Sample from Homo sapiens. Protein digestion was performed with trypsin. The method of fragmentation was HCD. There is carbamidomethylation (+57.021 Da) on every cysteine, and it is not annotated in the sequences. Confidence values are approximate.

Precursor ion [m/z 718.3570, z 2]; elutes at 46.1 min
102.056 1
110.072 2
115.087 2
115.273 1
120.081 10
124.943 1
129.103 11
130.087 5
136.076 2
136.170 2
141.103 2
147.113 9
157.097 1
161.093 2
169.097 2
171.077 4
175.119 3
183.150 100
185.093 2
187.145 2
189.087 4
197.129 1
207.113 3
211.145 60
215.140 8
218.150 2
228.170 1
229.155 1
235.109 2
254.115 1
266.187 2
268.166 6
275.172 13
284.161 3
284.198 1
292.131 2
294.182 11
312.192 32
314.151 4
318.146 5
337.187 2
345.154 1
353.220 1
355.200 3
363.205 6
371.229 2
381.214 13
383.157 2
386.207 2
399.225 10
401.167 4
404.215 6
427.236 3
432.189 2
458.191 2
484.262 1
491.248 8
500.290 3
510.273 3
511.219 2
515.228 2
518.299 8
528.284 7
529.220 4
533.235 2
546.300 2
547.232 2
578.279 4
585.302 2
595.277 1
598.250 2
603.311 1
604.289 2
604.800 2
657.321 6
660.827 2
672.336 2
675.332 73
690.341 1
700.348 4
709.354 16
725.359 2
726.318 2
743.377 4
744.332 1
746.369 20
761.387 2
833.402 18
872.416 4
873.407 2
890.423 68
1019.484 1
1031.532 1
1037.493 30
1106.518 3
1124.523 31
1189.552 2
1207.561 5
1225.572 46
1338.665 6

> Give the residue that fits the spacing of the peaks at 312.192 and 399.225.
The gap amounts to 87.033; the matching residue is serine (S) at residue mass 87.032.

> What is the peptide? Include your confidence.
PLTSFGSAPSSEGAK (0.99)

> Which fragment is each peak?
102.056 -> immonium E; 120.081 -> immonium F; 129.103 -> y(1)-H2O; 130.087 -> y(1)-NH3; 141.103 -> int(AP-CO); 147.113 -> y(1); 157.097 -> int(PS-CO); 161.093 -> int(TS-CO); 169.097 -> int(AP); 171.077 -> int(TS-H2O); 183.150 -> a(2); 185.093 -> int(PS); 187.145 -> int(LT-CO); 189.087 -> int(TS); 197.129 -> int(LT-H2O); 207.113 -> int(SF-CO); 211.145 -> b(2); 215.140 -> int(LT); 218.150 -> y(2); 235.109 -> int(SF); 275.172 -> y(3); 284.198 -> a(3); 292.131 -> int(SFG); 294.182 -> b(3)-H2O; 312.192 -> b(3); 371.229 -> a(4); 381.214 -> b(4)-H2O; 386.207 -> y(4)-H2O; 399.225 -> b(4); 401.167 -> int(PSSE); 404.215 -> y(4); 458.191 -> int(PSSEG); 491.248 -> y(5); 528.284 -> b(5)-H2O; 578.279 -> y(6); 585.302 -> b(6)-H2O; 603.311 -> b(6); 604.289 -> y(13)-H2O²⁺; 657.321 -> y(7)-H2O; 660.827 -> y(14)-H2O²⁺; 672.336 -> b(7)-H2O; 675.332 -> y(7); 690.341 -> b(7); 709.354 -> parent-H2O²⁺; 743.377 -> b(8)-H2O; 746.369 -> y(8); 761.387 -> b(8); 833.402 -> y(9); 872.416 -> y(10)-H2O; 890.423 -> y(10); 1019.484 -> y(11)-H2O; 1037.493 -> y(11); 1106.518 -> y(12)-H2O; 1124.523 -> y(12); 1207.561 -> y(13)-H2O; 1225.572 -> y(13); 1338.665 -> y(14)

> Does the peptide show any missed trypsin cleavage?
None present.

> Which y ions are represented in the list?
y1, y2, y3, y4, y5, y6, y7, y8, y9, y10, y11, y12, y13 and y14.